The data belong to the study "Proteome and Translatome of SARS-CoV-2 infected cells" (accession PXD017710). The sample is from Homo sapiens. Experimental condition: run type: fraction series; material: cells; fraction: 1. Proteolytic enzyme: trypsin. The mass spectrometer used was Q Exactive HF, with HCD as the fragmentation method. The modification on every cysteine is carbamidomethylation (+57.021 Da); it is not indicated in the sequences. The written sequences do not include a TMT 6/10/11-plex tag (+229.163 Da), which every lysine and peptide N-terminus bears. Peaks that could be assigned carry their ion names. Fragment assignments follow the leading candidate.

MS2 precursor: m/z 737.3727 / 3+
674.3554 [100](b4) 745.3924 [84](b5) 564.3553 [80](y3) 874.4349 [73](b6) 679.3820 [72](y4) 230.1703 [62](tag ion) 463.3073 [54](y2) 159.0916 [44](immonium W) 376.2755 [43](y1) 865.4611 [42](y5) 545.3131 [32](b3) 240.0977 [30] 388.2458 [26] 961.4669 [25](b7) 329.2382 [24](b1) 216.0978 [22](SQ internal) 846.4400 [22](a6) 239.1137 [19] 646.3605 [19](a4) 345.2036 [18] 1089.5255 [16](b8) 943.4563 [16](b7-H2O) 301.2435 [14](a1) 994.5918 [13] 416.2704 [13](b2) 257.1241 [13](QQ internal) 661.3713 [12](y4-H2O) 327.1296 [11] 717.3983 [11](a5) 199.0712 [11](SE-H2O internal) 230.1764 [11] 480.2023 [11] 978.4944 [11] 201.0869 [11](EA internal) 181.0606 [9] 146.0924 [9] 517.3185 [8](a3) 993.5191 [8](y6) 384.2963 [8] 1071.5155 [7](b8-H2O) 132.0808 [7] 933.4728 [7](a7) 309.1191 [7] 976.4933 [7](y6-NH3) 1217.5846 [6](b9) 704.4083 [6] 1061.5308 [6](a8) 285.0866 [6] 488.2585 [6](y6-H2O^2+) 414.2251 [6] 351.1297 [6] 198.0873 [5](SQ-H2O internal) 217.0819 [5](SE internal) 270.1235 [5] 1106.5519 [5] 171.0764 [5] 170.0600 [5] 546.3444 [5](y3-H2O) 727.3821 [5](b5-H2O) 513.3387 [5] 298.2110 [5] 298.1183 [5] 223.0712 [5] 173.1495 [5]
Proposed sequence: VSEEAESQQQWDTSK (0.99)
PTMs: only the fixed ones; Formula: C88[13C]8H150N22[15N]2O35; Precursor mass error: +2.6 ppm; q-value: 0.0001; From protein: Spectrin beta chain, non-erythrocytic 1 (SPTBN1, Q01082); Residues: 2109-2123; Taxon: Homo sapiens